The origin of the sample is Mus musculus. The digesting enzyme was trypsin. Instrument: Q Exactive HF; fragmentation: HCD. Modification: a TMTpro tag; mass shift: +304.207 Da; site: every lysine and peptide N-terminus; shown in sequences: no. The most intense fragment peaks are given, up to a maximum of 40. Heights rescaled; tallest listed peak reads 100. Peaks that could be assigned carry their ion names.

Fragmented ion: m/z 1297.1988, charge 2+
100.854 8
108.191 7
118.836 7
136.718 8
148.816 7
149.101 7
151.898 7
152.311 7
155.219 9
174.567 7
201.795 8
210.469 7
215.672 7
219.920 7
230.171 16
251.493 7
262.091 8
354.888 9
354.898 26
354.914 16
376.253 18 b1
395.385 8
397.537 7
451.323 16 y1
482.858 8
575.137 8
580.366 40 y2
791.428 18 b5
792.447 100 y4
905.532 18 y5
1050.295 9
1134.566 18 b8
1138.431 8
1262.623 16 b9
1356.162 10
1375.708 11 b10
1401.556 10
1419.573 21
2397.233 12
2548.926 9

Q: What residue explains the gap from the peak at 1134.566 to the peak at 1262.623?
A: Peak-to-peak difference 128.057; matches glutamine (Q), residue mass 128.059.

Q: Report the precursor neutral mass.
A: 2592.383 Da, which is the difference m/z − 1.00728 multiplied by 2.

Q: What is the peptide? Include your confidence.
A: AGTQELDDQIQANLPDEK (99%)

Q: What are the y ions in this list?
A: y1, y2, y4 and y5.

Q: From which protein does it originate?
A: Calpain-1 catalytic subunit (Capn1, O35350), residues 518 to 535.